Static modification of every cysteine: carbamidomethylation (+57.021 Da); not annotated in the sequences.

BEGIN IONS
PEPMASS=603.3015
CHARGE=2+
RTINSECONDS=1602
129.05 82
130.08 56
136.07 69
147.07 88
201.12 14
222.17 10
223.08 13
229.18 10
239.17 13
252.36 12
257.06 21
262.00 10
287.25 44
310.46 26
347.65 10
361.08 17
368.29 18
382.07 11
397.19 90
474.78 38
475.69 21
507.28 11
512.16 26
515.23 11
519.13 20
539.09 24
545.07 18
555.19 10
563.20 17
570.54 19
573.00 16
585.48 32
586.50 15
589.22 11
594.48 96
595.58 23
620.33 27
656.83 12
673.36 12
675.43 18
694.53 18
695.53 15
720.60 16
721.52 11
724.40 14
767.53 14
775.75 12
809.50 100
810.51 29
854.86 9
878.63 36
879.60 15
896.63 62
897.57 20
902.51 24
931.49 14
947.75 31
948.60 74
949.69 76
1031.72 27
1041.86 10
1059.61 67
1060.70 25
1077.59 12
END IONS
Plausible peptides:
1. FRQVYDSYK, 99%
Formula: C56H80N14O16
Monoisotopic mass: 1204.5877 Da
Precursor mass error: +0.6 ppm
Matched intensity: 49%
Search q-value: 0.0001
Annotation: b6 (809.50), prec-H2O^2 (594.48), y3 (397.19), y1 (147.07), y1-H2O (129.05), immonium Y (136.07), b8 (1059.61), b7 (896.63), b2-NH3 (287.25), b6 13C (810.51), y2 (310.46), y4 (512.16), b8 13C (1060.70), y7 (902.51), b7 13C (897.57), y5 (675.43), b5 (694.53)

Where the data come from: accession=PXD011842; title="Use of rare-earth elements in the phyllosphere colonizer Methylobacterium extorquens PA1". The sample derives from Methylorubrum extorquens PA1. The sample: strain: PA1; material: bacterial cells. Protease: trypsin. Acquired on Orbitrap Fusion with HCD. Fragment tolerance: 0.5 m/z.